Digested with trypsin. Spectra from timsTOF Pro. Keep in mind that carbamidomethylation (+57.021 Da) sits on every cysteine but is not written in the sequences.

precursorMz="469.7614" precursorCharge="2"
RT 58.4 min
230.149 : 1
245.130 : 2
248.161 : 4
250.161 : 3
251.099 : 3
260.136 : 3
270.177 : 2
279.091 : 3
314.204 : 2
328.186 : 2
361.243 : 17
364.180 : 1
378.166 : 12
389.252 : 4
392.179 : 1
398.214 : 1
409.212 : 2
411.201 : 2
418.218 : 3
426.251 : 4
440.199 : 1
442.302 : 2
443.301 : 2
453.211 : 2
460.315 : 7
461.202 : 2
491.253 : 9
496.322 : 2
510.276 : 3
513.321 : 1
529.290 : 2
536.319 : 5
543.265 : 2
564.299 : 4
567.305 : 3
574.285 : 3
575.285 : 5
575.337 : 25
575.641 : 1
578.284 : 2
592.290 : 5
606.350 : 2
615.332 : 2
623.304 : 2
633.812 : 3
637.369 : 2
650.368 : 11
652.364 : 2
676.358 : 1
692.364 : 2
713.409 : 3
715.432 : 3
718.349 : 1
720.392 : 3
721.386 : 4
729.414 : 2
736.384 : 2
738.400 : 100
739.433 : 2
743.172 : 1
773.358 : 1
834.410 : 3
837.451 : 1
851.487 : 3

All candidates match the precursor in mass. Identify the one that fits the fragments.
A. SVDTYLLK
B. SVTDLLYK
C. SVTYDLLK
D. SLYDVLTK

Answer: D (SLYDVLTK).

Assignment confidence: 99%
Ions assigned: 248.161 = y2 +TK, 361.243 = y3 +L, 460.315 = y4 +V, 575.337 = y5 +D, 738.400 = y6 +Y, 851.487 = y7 +L, 426.251 = y7^2, 364.180 = b3 +SLY, 578.284 = b5 +DV, 230.149 = y2-18, 442.302 = y4-18, 720.392 = y6-18, 721.386 = y6-17, 461.202 = b4-18, 328.186 = DVL internal, 378.166 = YDV internal, 392.179 = LYD internal, 491.253 = LYDV internal